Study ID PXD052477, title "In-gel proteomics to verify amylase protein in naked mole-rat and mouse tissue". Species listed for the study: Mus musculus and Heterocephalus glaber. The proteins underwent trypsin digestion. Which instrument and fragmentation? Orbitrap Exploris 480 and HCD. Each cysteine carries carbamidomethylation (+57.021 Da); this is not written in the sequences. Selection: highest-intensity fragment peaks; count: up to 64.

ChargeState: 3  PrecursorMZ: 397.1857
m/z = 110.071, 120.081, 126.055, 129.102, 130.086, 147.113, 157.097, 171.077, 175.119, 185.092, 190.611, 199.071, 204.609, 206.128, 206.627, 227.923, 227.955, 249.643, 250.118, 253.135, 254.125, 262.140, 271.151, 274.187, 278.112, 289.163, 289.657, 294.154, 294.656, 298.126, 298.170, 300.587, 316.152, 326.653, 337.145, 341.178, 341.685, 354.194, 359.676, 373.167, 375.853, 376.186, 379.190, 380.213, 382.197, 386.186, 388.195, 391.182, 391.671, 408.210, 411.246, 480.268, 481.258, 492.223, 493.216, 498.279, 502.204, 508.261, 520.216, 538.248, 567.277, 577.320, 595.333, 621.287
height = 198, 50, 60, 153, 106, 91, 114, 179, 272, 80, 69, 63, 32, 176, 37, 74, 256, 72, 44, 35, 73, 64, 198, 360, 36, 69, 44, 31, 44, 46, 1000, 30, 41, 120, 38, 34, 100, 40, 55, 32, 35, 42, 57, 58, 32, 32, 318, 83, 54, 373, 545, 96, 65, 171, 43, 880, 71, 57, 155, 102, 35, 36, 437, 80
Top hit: NRHPM[Oxidation]FEDK
How sure: secure
Modified residues: oxidation on M5; Monoisotopic mass: 1188.5346 Da; Error: +0.6 ppm; Bonds covered: 7 of 8; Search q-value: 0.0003; Order not fixed by the main ion series: N1-R2
Peak assignments: 110.071 [imm. H], 120.081 [imm. F], 129.102 [y1-H2O], 130.086 [y1-NH3], 147.113 [y1], 204.609 [b3++], 253.135 [b4++], 254.125 [b2-NH3], 262.140 [y2], 271.151 [b2], 326.653 [b5++], 359.676 [y6-CH4SO++], 375.853 [prec-CH4SO+++], 376.186 [prec-CH4SO+++ iso1], 380.213 [a3], 391.182 [y3], 391.671 [y6++], 408.210 [b3], 538.248 [y4], 621.287 [y5-CH4SO]